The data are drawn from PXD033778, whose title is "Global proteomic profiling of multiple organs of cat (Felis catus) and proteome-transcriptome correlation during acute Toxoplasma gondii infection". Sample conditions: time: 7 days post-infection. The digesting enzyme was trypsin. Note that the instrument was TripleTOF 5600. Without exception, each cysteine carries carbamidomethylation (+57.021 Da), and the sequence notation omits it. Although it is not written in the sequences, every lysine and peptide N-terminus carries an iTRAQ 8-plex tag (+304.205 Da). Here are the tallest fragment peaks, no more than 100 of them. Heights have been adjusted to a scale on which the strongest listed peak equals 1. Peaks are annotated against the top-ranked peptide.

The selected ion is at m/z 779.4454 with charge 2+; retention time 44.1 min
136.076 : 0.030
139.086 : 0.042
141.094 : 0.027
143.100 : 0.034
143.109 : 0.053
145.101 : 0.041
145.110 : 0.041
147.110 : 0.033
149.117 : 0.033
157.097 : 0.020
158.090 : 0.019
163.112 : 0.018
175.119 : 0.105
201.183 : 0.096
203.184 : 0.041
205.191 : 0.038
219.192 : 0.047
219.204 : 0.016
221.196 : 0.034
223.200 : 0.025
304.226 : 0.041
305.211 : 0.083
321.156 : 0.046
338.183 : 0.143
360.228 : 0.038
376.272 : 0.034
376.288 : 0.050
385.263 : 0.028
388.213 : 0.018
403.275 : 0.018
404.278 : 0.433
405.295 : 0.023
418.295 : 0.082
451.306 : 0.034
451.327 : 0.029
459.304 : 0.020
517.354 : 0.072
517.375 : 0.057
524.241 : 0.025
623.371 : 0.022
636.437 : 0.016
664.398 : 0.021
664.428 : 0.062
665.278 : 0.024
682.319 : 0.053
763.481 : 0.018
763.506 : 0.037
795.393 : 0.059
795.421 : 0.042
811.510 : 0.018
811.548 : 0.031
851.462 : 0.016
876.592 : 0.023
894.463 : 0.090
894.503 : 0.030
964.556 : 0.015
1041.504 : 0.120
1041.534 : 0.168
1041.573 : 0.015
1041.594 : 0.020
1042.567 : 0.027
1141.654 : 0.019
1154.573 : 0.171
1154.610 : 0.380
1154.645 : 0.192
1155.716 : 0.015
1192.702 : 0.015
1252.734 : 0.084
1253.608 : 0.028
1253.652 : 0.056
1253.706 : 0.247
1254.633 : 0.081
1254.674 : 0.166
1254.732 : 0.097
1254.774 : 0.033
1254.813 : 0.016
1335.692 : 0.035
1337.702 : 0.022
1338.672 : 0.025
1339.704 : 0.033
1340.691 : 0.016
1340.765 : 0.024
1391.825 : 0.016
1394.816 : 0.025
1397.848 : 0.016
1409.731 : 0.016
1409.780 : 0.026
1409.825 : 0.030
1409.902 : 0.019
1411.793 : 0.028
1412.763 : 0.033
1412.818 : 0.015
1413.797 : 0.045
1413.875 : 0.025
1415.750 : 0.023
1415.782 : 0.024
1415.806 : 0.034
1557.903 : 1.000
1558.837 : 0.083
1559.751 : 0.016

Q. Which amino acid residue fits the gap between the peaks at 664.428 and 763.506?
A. Gap 99.078: valine (V), residue mass 99.068.

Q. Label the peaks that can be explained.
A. y1 +R at 175.119, y2 +Y at 338.183, y4 +GE at 524.241, y6 +SA at 682.319, y7 +I at 795.393, y8 +V at 894.463, y9 +F at 1041.534, y10 +I at 1154.610, b1 +V at 404.278, b2 +I at 517.375, b3 +F at 664.428, b4 +V at 763.506, b5 +I at 876.592, y1-NH3 at 158.090, y2-NH3 at 321.156, y6-NH3 at 665.278, a1 at 376.288, a3 at 636.437, IFV internal at 360.228, Y immonium at 136.076, whole tag at 305.211

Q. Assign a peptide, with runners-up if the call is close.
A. VIFVISAGEYR
Match confidence: 0.99

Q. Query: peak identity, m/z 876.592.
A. The signal at m/z 876.592 corresponds to b5, namely the first 5 residues (VIFVI), charge 1+.